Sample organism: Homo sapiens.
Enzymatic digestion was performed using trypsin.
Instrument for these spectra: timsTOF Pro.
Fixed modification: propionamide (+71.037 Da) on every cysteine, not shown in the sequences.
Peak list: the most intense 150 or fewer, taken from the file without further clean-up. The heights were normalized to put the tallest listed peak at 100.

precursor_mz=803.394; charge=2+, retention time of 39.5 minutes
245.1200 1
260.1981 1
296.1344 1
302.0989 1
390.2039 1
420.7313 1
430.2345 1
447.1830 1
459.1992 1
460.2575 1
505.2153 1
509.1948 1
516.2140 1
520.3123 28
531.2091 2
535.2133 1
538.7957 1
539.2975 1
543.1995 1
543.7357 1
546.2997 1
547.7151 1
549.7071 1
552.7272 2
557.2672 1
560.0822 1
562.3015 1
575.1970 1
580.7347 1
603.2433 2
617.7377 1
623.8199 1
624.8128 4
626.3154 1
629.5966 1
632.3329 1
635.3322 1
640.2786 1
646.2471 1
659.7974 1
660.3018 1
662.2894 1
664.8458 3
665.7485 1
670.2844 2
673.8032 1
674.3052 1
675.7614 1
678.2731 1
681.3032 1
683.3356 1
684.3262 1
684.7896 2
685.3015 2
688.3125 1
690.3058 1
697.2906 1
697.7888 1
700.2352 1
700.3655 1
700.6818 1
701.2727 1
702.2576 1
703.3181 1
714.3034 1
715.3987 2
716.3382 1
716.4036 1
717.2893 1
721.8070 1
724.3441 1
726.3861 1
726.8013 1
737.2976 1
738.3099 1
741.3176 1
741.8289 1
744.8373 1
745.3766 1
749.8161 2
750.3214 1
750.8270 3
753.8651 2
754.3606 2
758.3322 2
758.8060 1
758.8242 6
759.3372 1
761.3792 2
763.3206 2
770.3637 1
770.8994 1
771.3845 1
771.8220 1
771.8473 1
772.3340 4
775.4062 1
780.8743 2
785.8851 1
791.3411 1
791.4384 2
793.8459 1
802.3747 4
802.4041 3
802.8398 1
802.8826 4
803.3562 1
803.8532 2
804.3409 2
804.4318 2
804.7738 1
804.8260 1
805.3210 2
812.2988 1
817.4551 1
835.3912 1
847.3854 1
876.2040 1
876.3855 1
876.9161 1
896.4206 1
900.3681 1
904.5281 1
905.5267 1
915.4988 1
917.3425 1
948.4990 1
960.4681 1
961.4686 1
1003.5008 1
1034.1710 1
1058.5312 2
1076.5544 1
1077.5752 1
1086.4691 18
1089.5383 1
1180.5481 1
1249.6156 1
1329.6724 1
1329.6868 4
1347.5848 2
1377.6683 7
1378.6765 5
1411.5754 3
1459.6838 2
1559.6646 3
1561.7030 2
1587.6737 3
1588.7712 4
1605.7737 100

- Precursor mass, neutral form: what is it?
  From (m/z − 1.00728) × 2 we get 1604.773 Da.

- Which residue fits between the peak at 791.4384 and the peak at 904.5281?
  Difference 113.0897, in line with leucine or isoleucine (L/I) (residue mass 113.0841).

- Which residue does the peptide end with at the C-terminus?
  Lysine [K].

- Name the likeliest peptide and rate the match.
  VEEGDGDIRDPYLK
Conf.: 99%
Other possibilities: n/a

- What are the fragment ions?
  1605.7737 -> precursor, 520.3123 -> y4, 1086.4691 -> b10, 1377.6683 -> y12, 1378.6765 -> y12 M+1, 624.8128 -> y11 2+, 1459.6838 -> b13, 791.4384 -> y6, 754.3606 -> y13 2+ M+1, 753.8651 -> y13 2+, 538.7957 -> y9 2+, 905.5267 -> y7 M+1, 543.7357 -> b10 2+, 260.1981 -> y2, 904.5281 -> y7, 702.2576 -> b7, 635.3322 -> y5, 1076.5544 -> y9, 673.8032 -> b12 2+, 674.3052 -> b12 2+ M+1, 539.2975 -> y9 2+ M+1, 744.8373 -> y13-H2O 2+, 302.0989 -> internal-EGD

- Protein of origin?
  Adenylate cyclase type 2 (ADCY2, Q08462), residues 441 to 454.

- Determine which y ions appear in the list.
  y2, y4, y5, y6, y7, y9, y11, y12 and y13.